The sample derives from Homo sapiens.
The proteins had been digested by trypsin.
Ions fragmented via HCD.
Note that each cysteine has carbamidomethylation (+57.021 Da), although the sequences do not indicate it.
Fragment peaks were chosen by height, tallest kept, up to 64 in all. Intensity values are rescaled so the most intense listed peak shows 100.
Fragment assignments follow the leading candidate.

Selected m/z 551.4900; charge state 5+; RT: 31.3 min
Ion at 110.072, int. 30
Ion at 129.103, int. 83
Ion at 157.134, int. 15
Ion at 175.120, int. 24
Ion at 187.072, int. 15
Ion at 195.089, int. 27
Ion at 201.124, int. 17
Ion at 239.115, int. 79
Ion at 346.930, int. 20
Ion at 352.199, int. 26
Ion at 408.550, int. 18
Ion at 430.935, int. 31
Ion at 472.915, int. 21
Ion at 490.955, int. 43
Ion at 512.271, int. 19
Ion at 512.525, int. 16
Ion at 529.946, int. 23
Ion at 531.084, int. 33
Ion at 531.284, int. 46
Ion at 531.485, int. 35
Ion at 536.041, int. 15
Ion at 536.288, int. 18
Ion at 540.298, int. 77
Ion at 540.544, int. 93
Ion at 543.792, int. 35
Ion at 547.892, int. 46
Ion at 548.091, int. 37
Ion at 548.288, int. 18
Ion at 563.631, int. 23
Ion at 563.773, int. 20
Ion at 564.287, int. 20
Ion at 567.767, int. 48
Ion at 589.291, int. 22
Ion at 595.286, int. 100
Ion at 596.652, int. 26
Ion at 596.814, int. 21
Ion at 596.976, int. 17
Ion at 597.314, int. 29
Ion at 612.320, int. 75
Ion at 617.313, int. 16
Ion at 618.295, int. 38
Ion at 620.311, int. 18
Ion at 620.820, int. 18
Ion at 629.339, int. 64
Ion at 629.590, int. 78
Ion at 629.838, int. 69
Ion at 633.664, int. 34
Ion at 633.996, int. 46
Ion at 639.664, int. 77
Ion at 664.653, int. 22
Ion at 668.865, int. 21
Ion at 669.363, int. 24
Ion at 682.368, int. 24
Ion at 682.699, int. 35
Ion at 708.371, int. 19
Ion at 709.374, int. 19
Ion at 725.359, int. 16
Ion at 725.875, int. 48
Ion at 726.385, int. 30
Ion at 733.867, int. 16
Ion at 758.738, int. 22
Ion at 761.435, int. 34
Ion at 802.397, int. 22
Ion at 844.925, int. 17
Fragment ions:
- 110.07: Imm-H
- 175.12: y1
- 239.12: b2
- 352.20: b3
- 408.55: y9+++
- 531.28: y21^5
- 531.49: y21^5 isotope
- 543.79: y8++
- 547.89: precursor-H2O^5
- 548.09: precursor-NH3^5
- 548.29: precursor-NH3^5 isotope
- 595.29: b5
- 596.98: y14+++
- 597.31: y14+++ isotope
- 612.32: y9++
- 668.87: y10++
- 669.36: y10++ isotope
- 682.70: y16+++
- 708.37: b6
- 726.39: y11++
- 758.74: y18+++
Putative peptide: THLQDLKEVTHN(deam)IHYETYRAKR [about even] or THLQDLKEVTHNIHYETYRAKR isolated at M+1 [less likely]
Protein: Neuronal-specific septin-3 (SEPTIN3, Q9UH03)
Measured neutral mass: 2752.414 Da